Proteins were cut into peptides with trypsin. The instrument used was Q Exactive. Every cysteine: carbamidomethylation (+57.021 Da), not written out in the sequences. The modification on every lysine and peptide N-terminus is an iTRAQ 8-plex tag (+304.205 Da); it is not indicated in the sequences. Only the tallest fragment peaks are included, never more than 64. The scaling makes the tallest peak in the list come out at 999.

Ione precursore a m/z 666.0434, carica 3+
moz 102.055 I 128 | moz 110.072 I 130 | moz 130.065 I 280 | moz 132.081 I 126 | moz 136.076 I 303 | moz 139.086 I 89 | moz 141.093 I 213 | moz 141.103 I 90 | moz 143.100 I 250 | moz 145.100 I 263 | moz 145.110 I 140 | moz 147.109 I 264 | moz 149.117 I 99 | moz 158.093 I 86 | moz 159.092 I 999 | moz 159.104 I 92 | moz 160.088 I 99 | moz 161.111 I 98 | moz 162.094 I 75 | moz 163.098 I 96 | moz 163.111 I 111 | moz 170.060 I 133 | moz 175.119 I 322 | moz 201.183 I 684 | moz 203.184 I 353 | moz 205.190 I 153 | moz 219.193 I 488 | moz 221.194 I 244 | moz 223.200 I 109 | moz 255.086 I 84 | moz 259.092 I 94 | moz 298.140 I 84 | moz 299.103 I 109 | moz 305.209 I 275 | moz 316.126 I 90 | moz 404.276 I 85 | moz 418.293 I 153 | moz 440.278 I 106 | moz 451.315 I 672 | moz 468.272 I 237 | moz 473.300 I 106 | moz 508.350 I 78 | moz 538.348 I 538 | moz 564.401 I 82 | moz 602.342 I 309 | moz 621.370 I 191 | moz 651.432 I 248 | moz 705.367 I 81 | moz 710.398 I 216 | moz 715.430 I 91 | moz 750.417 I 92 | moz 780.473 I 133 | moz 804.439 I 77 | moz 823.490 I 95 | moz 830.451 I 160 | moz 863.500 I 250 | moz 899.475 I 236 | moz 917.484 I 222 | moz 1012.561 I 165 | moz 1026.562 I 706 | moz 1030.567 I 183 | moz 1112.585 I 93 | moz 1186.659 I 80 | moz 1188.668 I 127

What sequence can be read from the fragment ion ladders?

With a charge of 3+, the precursor at m/z 666.0434 amounts to 1995.108 Da as a neutral molecule.

y series, read from the C-terminus, beginning at water plus a proton (19.018):
y1 451.315: +432.297 = K(+304.21)
y2 538.348: +87.033 = S
y3 651.432: +113.084 = L/I
y4 780.473: +129.041 = E
From the last y ion up to MH+: 1215.64 = a stretch of undetermined residues

Start at 1.007 (a proton) and follow the b series from the N-terminus:
b2 473.300: +472.293 = possibly A + P, after taking off the terminal +304.21
b3 602.342: +129.042 = E
b4 715.430: +113.088 = L/I
b5 830.451: +115.021 = D
b6 917.484: +87.033 = S
b7 1030.567: +113.083 = L/I

From b 1030.567, y 780.473 and the neutral mass: 186.08 = W

Reading, N- to C-terminus: {472.293}ELDSLWELSK (unresolved stretches are given as masses). Each L may be isoleucine.

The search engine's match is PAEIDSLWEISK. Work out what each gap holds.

(itraq8)-PA weighs 472.295, for the gap of 472.293.
Whole peptide: calculated 1995.114 Da, measured 1995.108.

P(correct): 99%
Peak annotations:
| m/z | ion |
|---|---|
| 102.055 | E immonium |
| 159.092 | W immonium |
| 305.209 | cleaved tag |
| 451.315 | y1+ |
| 473.300 | b2+ |
| 538.348 | y2+ |
| 602.342 | b3+ |
| 651.432 | y3+ |
| 715.430 | b4+ |
| 780.473 | y4+ |
| 830.451 | b5+ |
| 899.475 | b6-H2O+ |
| 917.484 | b6+ |
| 1012.561 | b7-H2O+ |
| 1030.567 | b7+ |